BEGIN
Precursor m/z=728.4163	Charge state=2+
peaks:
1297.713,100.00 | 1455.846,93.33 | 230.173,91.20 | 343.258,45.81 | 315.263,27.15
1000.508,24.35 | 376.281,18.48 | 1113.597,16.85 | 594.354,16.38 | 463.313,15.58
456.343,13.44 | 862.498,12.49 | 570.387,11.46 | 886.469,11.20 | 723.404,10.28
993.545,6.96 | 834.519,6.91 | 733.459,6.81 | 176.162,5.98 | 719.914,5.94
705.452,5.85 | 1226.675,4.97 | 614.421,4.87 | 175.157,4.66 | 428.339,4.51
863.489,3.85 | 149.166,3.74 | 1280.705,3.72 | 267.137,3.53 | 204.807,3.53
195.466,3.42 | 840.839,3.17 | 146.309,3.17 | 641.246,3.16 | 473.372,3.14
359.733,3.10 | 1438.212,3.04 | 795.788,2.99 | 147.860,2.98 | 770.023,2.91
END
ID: (+229.16)-LINYEMSK(+229.16) (99%)
Modifications: a TMT 6/10/11-plex tag on the N-terminus and a TMT 6/10/11-plex tag on K8
Calculated monoisotopic mass: 1454.8209 Da
Error: -1.9 ppm
Backbone bonds with an ion: 7 of 7
Species: Mus musculus
Precursor neutral mass: 1454.818 Da
Stretches of unproven order: none
Peak identities:
prec	1455.85
whole tag	230.17
b1	343.26
a1	315.26
y6	1000.51
y1	376.28
y7	1113.60
y3	594.35
y2	463.31
b2	456.34
b5	862.50
b3	570.39
y5	886.47
y4	723.40
b6	993.55
b4	733.46
prec-17^2	719.91

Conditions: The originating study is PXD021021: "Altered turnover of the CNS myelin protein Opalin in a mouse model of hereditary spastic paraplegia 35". Organism of origin: Mus musculus. Sample details: material: brain myelin; mixed conditions: wild type and FA2H knockout at 6, 13 and 17 months. Digestion enzyme: trypsin. Acquired on LTQ Orbitrap Velos. Where isotope peaks gave a fragment's charge, it was converted to its singly charged m/z.